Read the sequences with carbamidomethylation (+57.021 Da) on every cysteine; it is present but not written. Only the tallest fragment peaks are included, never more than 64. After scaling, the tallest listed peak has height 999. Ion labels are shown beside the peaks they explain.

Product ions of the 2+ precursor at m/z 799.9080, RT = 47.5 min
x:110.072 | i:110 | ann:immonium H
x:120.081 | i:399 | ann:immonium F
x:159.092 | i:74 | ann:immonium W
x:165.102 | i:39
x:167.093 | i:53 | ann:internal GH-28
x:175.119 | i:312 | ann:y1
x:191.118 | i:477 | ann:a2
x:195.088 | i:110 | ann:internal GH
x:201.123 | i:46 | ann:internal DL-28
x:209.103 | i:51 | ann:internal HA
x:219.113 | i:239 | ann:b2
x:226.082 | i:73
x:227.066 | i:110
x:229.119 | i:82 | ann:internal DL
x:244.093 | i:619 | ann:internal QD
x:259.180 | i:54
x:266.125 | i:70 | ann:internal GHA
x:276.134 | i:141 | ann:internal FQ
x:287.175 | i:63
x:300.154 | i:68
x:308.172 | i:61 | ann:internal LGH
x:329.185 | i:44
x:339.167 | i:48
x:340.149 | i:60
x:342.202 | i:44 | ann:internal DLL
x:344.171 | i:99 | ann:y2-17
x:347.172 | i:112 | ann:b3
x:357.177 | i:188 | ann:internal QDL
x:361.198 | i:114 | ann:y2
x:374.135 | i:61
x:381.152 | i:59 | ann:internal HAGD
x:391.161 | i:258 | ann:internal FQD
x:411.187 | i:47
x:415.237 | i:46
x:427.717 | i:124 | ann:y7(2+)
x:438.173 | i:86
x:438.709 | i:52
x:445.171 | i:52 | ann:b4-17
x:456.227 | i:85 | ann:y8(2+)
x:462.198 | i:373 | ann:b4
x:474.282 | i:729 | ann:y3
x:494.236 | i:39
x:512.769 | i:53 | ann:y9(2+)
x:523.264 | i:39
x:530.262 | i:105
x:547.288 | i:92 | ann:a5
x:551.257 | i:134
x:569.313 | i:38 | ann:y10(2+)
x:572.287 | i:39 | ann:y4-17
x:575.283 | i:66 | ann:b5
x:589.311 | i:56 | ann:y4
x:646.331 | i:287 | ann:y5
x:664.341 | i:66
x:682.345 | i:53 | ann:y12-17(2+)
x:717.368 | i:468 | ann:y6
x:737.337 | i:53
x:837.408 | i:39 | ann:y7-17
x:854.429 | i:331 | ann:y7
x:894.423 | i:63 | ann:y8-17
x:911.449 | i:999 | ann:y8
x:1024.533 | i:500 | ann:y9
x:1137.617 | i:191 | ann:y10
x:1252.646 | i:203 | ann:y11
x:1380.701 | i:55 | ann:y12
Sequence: AFQDLLGHAGDLWR, very high
Modifications: none | Formula: C73H107N21O20 | Monoisotopic mass: 1597.8001 Da | Precursor mass error: +0.8 ppm | Share of listed intensity explained: 87% | Bonds covered: 12 of 13 | Neutral mass: 1597.801 Da

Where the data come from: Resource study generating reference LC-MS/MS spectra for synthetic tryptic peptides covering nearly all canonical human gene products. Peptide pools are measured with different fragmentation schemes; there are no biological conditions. Recorded for this sample: run type: standard. How were the ions fragmented? By HCD. Source: synthetic peptides.